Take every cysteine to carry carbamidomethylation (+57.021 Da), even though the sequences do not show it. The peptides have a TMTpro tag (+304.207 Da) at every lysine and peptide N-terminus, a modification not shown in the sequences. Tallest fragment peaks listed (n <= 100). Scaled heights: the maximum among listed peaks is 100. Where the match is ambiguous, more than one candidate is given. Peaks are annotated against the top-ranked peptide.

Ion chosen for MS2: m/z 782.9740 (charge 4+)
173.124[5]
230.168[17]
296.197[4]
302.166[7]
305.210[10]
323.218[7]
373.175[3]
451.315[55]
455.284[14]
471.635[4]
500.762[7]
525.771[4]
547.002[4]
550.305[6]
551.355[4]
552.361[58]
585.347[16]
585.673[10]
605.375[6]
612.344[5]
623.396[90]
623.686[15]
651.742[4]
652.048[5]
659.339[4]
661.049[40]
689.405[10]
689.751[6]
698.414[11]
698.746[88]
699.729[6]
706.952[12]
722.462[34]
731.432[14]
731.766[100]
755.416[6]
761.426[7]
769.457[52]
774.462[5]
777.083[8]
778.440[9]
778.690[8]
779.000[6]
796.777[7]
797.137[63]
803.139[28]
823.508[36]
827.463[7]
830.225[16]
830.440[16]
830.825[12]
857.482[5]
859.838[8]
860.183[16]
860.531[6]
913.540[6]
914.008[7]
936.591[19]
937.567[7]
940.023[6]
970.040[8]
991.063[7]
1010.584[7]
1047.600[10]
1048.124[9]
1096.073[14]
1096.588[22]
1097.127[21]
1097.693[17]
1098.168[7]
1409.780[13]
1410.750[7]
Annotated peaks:
451.315  y1
552.361  y2
623.396  y3
722.462  y4
823.508  y5
936.591  y6
455.284  b3^2+
706.952  b5^2+
471.635  b5^3+
547.002  b7^3+
585.347  b8^3+
991.063  b10^2+
661.049  b10^3+
1047.600  b11^2+
698.746  b11^3+
1097.127  b12^2+
731.766  b12^3+
769.457  b13^3+
803.139  b14^3+
859.838  b16^3+
305.210  tag ion
Call: KGDAKPEDNLLVLTVATK
ID confidence: 99%
Molecular formula: C116[13C]28H246N26[15N]8O40; Monoisotopic mass: 3127.8963 Da; Bonds covered: 12 of 17; Neutral mass: 3127.867 Da

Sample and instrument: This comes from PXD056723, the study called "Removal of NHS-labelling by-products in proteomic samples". Organisms in this study: Homo sapiens and Bos taurus. Sample conditions: strain: Expi293; material: cell line tryptic peptides; treatment: Tris quench. Cleavage enzyme: trypsin. Instrument: Orbitrap Ascend; fragmentation: HCD.